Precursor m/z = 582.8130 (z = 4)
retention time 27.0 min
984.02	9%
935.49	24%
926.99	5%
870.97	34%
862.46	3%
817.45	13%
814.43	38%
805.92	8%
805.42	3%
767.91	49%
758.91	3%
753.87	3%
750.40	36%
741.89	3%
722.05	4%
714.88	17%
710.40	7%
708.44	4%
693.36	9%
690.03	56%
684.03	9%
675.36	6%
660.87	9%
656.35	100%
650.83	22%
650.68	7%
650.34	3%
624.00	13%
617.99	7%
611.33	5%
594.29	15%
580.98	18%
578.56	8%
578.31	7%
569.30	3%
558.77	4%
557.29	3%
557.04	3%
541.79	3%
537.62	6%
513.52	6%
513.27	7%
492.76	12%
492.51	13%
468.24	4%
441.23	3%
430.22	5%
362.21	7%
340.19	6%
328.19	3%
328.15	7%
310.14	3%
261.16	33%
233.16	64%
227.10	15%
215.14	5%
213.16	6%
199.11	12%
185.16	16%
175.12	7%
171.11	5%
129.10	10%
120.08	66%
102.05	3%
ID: FLTPELQAKLAQEQEEAARR, very strong, 99%
Monoisotopic mass: 2327.2234 Da
Cleavages seen: 12 of 19
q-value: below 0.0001
Source protein: Uncharacterized protein (Amuc_0126, B2ULS6)
Protein positions: 48-67
Organism: Akkermansia muciniphila
Measured neutral mass: 2327.223 Da
Order taken from the database: F1-L2, Q12-E13, Q14-R19
Interpreted peaks: 175.12 = y1, 430.22 = y7++, 558.77 = y9++, 594.29 = y10++, 650.83 = y11++, 714.88 = y12++, 750.40 = y13++, 814.43 = y14++, 870.97 = y15++, 580.98 = y15+++, 935.49 = y16++, 624.00 = y16+++, 984.02 = y17++, 656.35 = y17+++, 492.51 = y17++++, 690.03 = y18+++, 261.16 = b2, 362.21 = b3, 741.89 = y13-NH3++, 805.92 = y14-NH3++, 862.46 = y15-NH3++, 926.99 = y16-NH3++, 233.16 = a2, 578.31 = parent-H2O++++, 578.56 = parent-NH3++++, 171.11 = internal TP-CO, 199.11 = internal TP, 215.14 = internal LT, 227.10 = internal PE, 340.19 = internal PEL, 441.23 = internal LTPE, 468.24 = internal PELQ, 102.05 = imm. E, 120.08 = imm. F, 492.76 = y17++++ iso1

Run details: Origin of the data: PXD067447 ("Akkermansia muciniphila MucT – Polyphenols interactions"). Source organism: Akkermansia muciniphila ATCC BAA-835. The sample: strain: MucT (ATCC BAA-835); material: cells; medium: basal medium; treatment: vehicle control; time: 21 h. The enzyme used for digestion was trypsin. Precursors were fragmented using HCD; instrument: Orbitrap Exploris 480.